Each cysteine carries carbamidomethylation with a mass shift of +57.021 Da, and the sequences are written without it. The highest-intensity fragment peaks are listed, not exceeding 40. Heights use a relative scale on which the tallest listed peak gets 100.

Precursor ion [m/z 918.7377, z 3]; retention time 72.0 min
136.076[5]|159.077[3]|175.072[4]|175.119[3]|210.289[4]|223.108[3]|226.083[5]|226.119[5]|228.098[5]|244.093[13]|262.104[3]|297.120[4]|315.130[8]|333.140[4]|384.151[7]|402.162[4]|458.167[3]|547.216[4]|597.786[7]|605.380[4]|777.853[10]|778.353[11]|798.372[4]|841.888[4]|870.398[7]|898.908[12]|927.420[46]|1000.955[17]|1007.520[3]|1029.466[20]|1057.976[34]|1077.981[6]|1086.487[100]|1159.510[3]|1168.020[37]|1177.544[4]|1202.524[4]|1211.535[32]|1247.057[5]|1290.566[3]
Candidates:
* SSSASYGGGFGGGSCQLGGGRGVSTCSTR: 99%
Chemical formula: C108H172N38O43S2
Bond coverage: 15 of 28
Precursor neutral mass: 2753.191 Da
Order not fixed by the main ion series: C15-L17, G18-T28
Fragment matches: y1 at 175.119 | y12++ at 597.786 | y15++ at 798.372 | y16++ at 841.888 | y17++ at 870.398 | y18++ at 898.908 | y19++ at 927.420 | y20++ at 1000.955 | y21++ at 1029.466 | y22++ at 1057.976 | y23++ at 1086.487 | y24++ at 1168.020 | y25++ at 1211.535 | y26++ at 1247.057 | b2 at 175.072 | b3 at 262.104 | b4 at 333.140 | y12-NH3 at 1177.544 | y23-NH3++ at 1077.981 | y24-NH3++ at 1159.510 | y25-H2O++ at 1202.524 | b3-H2O at 244.093 | b4-H2O at 315.130 | b5-H2O at 402.162 | internal-SA at 159.077 | Imm-Y at 136.076

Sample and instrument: The analysed material came from Homo sapiens. Sample details: material: stimulated saliva; extract: LysC and trypsin digest; method: nano-LC C18 reversed phase, Q Exactive HF, top12 DDA HCD. The experiment used HCD for fragmentation.